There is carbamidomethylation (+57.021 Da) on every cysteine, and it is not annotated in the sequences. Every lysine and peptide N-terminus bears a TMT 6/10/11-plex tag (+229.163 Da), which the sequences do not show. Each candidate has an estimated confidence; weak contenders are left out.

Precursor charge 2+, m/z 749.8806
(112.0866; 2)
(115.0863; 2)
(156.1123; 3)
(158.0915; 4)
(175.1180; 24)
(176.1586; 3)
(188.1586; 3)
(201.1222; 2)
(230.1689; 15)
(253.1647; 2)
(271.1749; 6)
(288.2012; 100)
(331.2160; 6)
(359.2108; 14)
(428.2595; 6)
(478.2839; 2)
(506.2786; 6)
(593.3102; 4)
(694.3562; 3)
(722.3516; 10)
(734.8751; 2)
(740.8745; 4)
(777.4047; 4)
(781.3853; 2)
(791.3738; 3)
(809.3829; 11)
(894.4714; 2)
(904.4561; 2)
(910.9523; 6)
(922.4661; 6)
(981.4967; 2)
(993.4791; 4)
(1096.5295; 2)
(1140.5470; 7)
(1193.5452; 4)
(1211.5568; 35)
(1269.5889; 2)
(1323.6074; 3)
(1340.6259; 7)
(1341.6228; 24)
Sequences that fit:
* EFSESLSSDIR, probability 99%
Elemental formula: C61[13C]4H104N15[15N]O24 | Precursor mass error: -3.2 ppm | Explained intensity: 82% | Bond coverage: 9 of 10 | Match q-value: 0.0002 | Precursor neutral mass: 1497.747 Da
Labelled peaks: y1 at 175.1180; y2 at 288.2012; y7 at 777.4047; y9 at 993.4791; y10 at 1140.5470; b1 at 359.2108; b2 at 506.2786; b3 at 593.3102; b4 at 722.3516; b5 at 809.3829; b6 at 922.4661; b8 at 1096.5295; b9 at 1211.5568; y1-NH3 at 158.0915; y2-NH3 at 271.1749; b5-H2O at 791.3738; b6-H2O at 904.4561; b9-H2O at 1193.5452; a1 at 331.2160; a2 at 478.2839; a4 at 694.3562; a5 at 781.3853; a6 at 894.4714; parent-H2O++ at 740.8745; internal SL at 201.1222; immonium R-NH3 at 112.0866; cleaved tag at 230.1689

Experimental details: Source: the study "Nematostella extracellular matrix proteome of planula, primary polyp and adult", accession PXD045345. The biological source of the sample is Nematostella vectensis. The sample: material: decellularized mesoglea (extracellular matrix). The proteins underwent trypsin digestion. Tandem mass spectra were obtained on Q Exactive.